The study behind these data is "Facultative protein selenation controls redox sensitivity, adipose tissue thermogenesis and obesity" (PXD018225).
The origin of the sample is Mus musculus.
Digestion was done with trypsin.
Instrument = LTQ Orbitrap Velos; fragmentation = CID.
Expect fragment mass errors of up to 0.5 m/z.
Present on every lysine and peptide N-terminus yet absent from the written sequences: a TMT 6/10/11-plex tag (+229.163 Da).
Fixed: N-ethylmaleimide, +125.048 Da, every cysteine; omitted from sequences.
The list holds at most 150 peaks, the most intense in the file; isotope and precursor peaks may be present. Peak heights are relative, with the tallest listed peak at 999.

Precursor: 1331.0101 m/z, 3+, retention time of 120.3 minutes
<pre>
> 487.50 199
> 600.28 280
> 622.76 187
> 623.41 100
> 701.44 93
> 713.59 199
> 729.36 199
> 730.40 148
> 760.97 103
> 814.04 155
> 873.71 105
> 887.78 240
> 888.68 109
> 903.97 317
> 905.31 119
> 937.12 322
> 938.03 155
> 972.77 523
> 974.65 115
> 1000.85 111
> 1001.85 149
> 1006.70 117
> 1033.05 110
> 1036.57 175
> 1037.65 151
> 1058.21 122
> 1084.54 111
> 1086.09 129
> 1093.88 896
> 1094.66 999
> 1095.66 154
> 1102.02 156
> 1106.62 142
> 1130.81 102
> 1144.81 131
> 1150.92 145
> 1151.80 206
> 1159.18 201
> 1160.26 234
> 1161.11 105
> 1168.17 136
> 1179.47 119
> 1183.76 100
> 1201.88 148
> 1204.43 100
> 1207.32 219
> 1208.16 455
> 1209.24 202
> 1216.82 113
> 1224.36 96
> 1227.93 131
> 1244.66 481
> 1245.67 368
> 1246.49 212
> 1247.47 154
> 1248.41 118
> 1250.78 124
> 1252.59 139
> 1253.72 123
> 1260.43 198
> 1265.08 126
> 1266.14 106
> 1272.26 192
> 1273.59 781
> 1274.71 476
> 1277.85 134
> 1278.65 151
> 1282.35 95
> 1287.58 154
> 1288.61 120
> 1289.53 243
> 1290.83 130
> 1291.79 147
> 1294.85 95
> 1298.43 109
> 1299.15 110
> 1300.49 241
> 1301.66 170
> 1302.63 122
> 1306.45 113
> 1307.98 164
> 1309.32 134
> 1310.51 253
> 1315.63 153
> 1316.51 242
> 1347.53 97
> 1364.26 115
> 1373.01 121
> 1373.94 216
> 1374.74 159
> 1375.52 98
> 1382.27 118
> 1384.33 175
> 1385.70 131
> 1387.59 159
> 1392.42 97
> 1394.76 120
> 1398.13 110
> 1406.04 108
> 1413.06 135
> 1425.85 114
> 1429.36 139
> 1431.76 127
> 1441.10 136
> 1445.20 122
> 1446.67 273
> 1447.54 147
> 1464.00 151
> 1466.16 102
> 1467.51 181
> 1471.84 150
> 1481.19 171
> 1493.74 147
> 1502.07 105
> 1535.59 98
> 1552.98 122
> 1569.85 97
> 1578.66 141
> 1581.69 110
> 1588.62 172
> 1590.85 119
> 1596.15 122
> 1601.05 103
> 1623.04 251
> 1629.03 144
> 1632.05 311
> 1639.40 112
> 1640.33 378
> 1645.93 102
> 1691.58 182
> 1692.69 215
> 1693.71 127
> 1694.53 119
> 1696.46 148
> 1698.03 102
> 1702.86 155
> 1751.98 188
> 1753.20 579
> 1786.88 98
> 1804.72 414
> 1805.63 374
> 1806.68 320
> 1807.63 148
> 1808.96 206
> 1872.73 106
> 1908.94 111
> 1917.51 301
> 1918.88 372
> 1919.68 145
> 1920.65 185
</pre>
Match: SAVLISSKPGCFVAGADINMLSSCTTPQEAT[+27.9949]R
ID confidence: likely
Matched peaks:
- b17(2+) or y27(3+), 1093.88
- b20(2+), 1273.59
- y29(2+), 1753.20
- b14(2+), 972.77
- b8, 1244.66
- b19(2+), 1208.16
- y15, 1804.72
- y15 iso1, 1805.63
- b8 iso1, 1245.67
- b13(2+), 937.12
- b26(2+), 1632.05
- b4, 600.28
- y12, 1446.67
- y14 iso1, 1692.69
- b29(2+), 1808.96
- y6, 729.36
- y14, 1691.58
- b16(2+), 1036.57
- b11(2+), 814.04
- y28(2+), 1696.46
- y12 iso1, 1447.54
- y26(2+), 1596.15
- y25(2+), 1552.98
- b31(2+), 1908.94